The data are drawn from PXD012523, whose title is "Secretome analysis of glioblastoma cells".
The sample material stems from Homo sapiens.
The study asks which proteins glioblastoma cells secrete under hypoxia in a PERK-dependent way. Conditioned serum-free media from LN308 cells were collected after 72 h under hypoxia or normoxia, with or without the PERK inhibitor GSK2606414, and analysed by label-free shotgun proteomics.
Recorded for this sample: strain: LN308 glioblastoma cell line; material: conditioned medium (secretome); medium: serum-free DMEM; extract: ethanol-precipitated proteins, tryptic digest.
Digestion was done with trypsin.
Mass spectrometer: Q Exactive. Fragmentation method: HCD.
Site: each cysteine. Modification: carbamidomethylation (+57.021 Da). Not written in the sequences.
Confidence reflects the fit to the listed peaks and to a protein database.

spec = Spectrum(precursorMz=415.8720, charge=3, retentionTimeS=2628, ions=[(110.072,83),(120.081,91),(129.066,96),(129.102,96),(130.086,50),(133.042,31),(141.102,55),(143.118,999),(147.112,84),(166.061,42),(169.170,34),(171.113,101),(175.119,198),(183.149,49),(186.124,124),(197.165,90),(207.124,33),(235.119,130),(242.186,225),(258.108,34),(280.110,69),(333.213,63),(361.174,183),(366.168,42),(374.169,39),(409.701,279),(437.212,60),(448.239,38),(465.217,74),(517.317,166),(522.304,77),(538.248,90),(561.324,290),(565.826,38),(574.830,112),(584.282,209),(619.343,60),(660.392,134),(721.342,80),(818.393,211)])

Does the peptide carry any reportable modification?
No modification to report.

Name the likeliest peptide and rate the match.
AVGAEPHFFDR
Confidence: 99%

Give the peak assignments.
175.12 y1; 437.21 y3; 584.28 y4; 721.34 y5; 361.17 y5^2+; 818.39 y6; 409.70 y6^2+; 538.25 y9^2+; 171.11 b2; 465.22 y7-18^2+; 143.12 a2; 129.07 int(GA); 207.12 int(PH-28); 235.12 int(PH); 258.11 int(GAE); 110.07 immonium H; 120.08 immonium F

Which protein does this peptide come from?
Heparan sulfate glucosamine 3-O-sulfotransferase 3A1 (HS3ST3A1, Q9Y663), residues 180 to 190 (other genes whose proteins hold it: 1).

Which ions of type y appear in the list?
y1, y3, y4, y5, y6 and y9.

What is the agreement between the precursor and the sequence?
The error is +0.3 ppm relative to the theoretical m/z of 415.8719.